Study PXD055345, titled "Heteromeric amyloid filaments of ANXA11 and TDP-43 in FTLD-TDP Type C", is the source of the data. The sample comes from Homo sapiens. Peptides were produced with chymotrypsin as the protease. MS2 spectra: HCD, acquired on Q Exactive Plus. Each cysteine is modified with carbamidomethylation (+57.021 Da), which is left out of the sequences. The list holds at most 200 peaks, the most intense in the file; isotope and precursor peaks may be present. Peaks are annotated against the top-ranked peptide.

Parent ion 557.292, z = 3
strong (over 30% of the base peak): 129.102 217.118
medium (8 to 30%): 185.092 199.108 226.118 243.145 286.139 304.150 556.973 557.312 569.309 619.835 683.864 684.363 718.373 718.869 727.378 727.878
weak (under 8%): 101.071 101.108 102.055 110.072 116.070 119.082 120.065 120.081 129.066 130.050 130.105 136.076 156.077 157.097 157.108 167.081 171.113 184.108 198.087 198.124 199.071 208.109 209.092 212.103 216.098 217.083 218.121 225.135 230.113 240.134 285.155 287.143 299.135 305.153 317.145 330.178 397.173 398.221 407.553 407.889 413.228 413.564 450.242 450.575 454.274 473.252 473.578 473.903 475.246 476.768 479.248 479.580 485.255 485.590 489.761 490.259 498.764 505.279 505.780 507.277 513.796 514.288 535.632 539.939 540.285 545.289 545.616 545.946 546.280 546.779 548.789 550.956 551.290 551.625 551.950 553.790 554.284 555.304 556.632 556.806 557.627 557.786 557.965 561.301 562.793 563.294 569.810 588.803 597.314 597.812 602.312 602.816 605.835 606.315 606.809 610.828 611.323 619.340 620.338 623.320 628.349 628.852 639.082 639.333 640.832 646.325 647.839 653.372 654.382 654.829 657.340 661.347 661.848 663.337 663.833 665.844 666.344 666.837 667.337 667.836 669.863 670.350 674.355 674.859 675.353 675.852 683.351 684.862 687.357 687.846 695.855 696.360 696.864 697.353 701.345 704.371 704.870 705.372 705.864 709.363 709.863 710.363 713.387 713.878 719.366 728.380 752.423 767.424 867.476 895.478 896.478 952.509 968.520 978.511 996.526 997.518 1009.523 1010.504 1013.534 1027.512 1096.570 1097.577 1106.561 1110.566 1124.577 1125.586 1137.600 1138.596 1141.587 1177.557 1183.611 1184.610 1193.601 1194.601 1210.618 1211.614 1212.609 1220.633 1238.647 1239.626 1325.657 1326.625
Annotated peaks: {"217.118": "y2+", "727.378": "b14++", "683.864": "b13++", "304.150": "y3+", "718.869": "b14-NH3++", "727.878": "b14++ M+1", "569.309": "b11++", "718.373": "b14-H2O++", "619.835": "b12++", "199.108": "y2-H2O+", "684.363": "b13++ M+1", "243.145": "b2+", "226.118": "b2-NH3+", "185.092": "PS internal", "286.139": "y3-H2O+", "675.353": "b13-NH3++", "218.121": "y2+ M+1", "610.828": "b12-H2O++", "101.071": "Imm-Q", "157.097": "PS-CO internal", "674.859": "b13-H2O++", "569.810": "b11++ M+1", "719.366": "b14-NH3++ M+1", "551.290": "precursor-H2O+++", "620.338": "b12++ M+1", "230.113": "QT internal", "551.625": "precursor-H2O+++ M+1", "413.228": "RAQG internal", "675.852": "b13-NH3++ M+1", "653.372": "PSLRAQ internal", "505.279": "b10++", "1137.600": "b11+", "317.145": "TQS internal", "212.103": "NP internal", "728.380": "b14++ M+2", "454.274": "PSLR internal", "184.108": "NP-CO internal", "198.087": "QS-H2O internal", "120.065": "y1+", "299.135": "NPS internal", "305.153": "y3+ M+1", "102.055": "y1-H2O+", "101.108": "a1+", "684.862": "b13++ M+2", "216.098": "QS internal", "505.780": "b10++ M+1", "476.768": "b9++", "167.081": "PS-H2O internal", "287.143": "y3-H2O+ M+1", "1138.596": "b11+ M+1", "225.135": "b2-H2O+", "665.844": "y13++", "654.382": "PSLRAQ internal M+1"}
Call: KNPSLRAQGGQTQSPT, probability 0.90
Molecular formula: C68H116N24O25; Calculated mass: 1668.8543 Da; Cleavages seen: 9 of 15; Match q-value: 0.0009; From protein: Adenylyl cyclase-associated protein 2 (CAP2, P40123); Position in protein: 288-303; Observed mass: 1668.854 Da